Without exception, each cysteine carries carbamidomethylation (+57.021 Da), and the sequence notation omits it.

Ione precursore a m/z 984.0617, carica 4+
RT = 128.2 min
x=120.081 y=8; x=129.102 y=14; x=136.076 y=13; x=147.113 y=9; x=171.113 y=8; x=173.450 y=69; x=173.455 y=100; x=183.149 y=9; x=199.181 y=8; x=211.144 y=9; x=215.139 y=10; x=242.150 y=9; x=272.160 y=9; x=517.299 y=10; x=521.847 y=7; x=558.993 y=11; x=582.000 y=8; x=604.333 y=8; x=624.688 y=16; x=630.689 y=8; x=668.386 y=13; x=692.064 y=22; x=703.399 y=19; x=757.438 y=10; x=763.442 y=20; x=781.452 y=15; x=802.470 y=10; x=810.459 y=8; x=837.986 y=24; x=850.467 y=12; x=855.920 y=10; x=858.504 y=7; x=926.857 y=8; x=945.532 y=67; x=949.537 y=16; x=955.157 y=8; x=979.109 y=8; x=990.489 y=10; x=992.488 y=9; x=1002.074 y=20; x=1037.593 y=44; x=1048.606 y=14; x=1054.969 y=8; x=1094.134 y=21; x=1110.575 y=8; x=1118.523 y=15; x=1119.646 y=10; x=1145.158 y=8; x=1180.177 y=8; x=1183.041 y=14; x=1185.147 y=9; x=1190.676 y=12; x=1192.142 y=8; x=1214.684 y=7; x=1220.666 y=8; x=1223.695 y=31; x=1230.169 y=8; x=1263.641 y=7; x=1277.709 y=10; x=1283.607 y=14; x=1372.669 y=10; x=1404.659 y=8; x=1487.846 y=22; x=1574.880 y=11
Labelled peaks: b18++ (945.53), b20++ (1037.59), b24++ (1223.70), b16++ (837.99), y15 (1487.85), b20+++ (692.06), b21++ (1094.13), b22+++ (763.44), b19++ (1002.07), y7 (703.40), y9 (949.54), y1-H2O (129.10), y10 (1048.61), b19+++ (668.39), y8 (850.47), y12 (1190.68), b16+++ (558.99), y16 (1574.88), b15++ (802.47), y5 (517.30), y13 (1277.71), internal IT (215.14), y11 (1119.65), internal SIA (272.16), y1 (147.11), internal PL-CO (183.15), internal QI (242.15), internal PL (211.14), internal GI (171.11), y6 (604.33), Imm-F (120.08), b18+++ (630.69), b23++ (1180.18), b24-H2O++ (1214.68)
Assignment: EQGIRPSRPLSIAVVASQIAITASPISAAVVFVSGALEK
Certainty: 99%
Modifications: none; Chemical formula: C176H298N48O53; Theoretical neutral mass: 3932.2099 Da; Error: +2.0 ppm; Protein match: C4-dicarboxylate transporter DcuA (dcuA, A0AA86ANN6); Residues: 122-160; Observed mass: 3932.218 Da

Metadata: Species in the dataset: Sulfurospirillum multivorans and Sulfurospirillum cavolei NBRC 109482. Sample conditions: material: cells; extract: crude extract, short SDS gel cleanup. The enzyme used for digestion was trypsin. Instrument = Orbitrap Fusion; fragmentation = HCD.